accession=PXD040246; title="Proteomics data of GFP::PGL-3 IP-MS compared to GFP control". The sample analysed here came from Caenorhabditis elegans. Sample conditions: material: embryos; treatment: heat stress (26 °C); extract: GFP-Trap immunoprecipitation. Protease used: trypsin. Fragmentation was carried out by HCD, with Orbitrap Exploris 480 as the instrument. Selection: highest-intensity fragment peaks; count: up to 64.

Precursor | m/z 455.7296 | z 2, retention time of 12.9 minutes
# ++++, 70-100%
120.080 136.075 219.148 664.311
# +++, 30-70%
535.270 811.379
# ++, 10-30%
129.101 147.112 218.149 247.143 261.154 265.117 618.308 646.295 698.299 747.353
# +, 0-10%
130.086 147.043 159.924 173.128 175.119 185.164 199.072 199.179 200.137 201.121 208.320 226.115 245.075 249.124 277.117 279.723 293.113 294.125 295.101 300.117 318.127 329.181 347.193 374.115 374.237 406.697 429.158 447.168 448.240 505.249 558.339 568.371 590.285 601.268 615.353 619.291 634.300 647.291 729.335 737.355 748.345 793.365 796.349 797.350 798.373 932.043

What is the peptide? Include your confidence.
VFESTEAK
Match confidence: confident, 99%
Also possible: none

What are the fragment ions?
147.112 (y1) | 218.149 (y2) | 347.193 (y3) | 448.240 (y4) | 535.270 (y5) | 664.311 (y6) | 811.379 (y7) | 247.143 (b2) | 129.101 (y1-H2O) | 130.086 (y1-NH3) | 200.137 (y2-H2O) | 201.121 (y2-NH3) | 329.181 (y3-H2O) | 646.295 (y6-H2O) | 647.291 (y6-NH3) | 793.365 (y7-H2O) | 219.148 (a2) | 249.124 (int. FE-CO) | 277.117 (int. FE) | 300.117 (int. EST-H2O) | 318.127 (int. EST) | 447.168 (int. ESTE) | 120.080 (imm. F)

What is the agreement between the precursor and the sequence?
+0.3 ppm, based on a calculated m/z of 455.7295.

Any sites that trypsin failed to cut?
No missed sites.

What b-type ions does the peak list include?
b2.